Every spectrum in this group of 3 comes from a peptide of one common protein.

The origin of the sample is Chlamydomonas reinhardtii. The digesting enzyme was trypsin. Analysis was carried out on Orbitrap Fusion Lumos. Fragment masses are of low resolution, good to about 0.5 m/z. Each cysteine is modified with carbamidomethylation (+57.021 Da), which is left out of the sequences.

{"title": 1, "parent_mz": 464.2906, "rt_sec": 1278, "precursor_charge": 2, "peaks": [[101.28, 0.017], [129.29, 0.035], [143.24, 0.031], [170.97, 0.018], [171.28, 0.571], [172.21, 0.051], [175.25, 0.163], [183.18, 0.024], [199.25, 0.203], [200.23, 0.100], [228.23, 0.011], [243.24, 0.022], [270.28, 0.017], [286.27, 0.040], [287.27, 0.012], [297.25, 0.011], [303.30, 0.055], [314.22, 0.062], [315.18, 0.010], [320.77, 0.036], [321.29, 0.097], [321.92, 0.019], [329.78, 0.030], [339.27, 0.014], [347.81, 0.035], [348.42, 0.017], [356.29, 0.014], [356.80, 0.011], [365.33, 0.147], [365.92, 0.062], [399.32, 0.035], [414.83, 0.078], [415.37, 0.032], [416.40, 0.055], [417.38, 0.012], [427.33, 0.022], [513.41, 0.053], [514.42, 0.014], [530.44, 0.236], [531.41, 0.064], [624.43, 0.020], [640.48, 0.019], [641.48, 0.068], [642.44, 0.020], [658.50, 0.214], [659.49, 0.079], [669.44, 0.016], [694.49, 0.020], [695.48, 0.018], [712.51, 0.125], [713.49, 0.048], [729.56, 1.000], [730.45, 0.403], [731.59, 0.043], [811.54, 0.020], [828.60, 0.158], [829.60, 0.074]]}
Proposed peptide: VVAQNIKR
Confidence: 99%
Identified fragments: a2 171.28, y1 175.25, b2 199.25, y2-NH3 286.27, y2 303.30, y5++ 329.78, y6++ 365.33, y3-NH3 399.32, y7++ 414.83, y3 416.40, y3 iso1 417.38, y4-NH3 513.41, y4-NH3 iso1 514.42, y4 530.44, y4 iso1 531.41, y5-NH3 641.48, y5-NH3 iso1 642.44, y5 658.50, y5 iso1 659.49, y6-NH3 712.51, y6-NH3 iso1 713.49, y6 729.56, y6 iso1 730.45, y7-NH3 811.54, y7 828.60, y7 iso1 829.60

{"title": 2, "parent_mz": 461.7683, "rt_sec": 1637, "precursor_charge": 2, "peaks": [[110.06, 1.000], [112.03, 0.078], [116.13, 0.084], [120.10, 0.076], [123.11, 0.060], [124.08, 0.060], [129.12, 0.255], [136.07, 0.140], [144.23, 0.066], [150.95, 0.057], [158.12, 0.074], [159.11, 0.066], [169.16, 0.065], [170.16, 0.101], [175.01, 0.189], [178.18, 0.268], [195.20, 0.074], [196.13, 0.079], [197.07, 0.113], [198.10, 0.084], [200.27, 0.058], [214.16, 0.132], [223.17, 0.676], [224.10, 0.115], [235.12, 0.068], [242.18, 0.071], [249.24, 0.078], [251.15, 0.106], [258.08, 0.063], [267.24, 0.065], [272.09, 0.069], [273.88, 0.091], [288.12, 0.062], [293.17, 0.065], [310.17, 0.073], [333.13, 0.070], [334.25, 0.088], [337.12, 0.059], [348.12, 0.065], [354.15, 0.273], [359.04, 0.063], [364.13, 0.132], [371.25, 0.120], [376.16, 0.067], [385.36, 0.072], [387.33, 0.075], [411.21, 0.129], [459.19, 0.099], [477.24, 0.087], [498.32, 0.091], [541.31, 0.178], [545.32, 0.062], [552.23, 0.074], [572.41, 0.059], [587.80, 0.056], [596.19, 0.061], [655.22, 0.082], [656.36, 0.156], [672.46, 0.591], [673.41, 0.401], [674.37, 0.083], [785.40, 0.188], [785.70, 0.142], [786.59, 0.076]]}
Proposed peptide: HIMGLPVR
Confidence: 99%
Identified fragments: y1-NH3 158.12, y1 175.01, a2 223.17, b2 251.15, a3 or y3-NH3 354.15, b3-H2O 364.13, y3 371.25, a4 411.21, y5 541.31, b5 552.23, y6 672.46, y7 785.40

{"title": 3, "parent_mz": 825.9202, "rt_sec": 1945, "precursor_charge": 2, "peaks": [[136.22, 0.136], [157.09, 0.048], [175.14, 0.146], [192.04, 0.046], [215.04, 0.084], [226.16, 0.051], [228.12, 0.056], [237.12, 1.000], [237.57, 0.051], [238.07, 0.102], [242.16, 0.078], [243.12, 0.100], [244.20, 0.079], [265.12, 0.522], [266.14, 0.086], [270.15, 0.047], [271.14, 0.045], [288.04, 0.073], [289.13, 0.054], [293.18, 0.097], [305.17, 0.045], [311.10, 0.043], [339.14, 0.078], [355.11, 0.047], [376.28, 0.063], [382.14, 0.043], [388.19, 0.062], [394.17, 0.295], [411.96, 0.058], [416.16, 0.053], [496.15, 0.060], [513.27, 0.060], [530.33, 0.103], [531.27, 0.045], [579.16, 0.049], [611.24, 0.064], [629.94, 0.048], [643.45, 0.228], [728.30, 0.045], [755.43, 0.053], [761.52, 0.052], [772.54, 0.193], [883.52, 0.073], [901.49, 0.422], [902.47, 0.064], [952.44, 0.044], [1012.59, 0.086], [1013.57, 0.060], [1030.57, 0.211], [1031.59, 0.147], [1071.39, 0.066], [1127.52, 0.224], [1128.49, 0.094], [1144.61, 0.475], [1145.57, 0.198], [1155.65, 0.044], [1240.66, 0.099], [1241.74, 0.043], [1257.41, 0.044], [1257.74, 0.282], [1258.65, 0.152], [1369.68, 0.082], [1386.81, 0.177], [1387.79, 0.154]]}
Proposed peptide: TYELNEEEINKLR
Confidence: 99%
Identified fragments: imm Y 136.22, y1-H2O 157.09, y1 175.14, a2 237.12, b2 265.12, y2-H2O 270.15, b3-H2O 376.28, b3 394.17, y4-NH3 513.27, y4 530.33, y4 iso1 531.27, y5 643.45, y6-NH3 755.43, y6 772.54, y7-H2O 883.52, y7 901.49, y7 iso1 902.47, y8-H2O 1012.59, y8 1030.57, y8 iso1 1031.59, y9-NH3 1127.52, y9-NH3 iso1 1128.49, y9 1144.61, y9 iso1 1145.57, y10-NH3 1240.66, y10-NH3 iso1 1241.74, y10 1257.74, y10 iso1 1258.65, y11-NH3 1369.68, y11 1386.81, y11 iso1 1387.79

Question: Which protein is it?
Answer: Uncharacterized protein (CHLRE_12g493950v5, A8JDP6).

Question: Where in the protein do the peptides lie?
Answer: TYELNEEEINKLR (85-97), VVAQNIKR (112-119), HIMGLPVR (131-138).

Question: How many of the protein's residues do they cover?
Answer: They cover 18% of the protein, 29 of its 164 residues.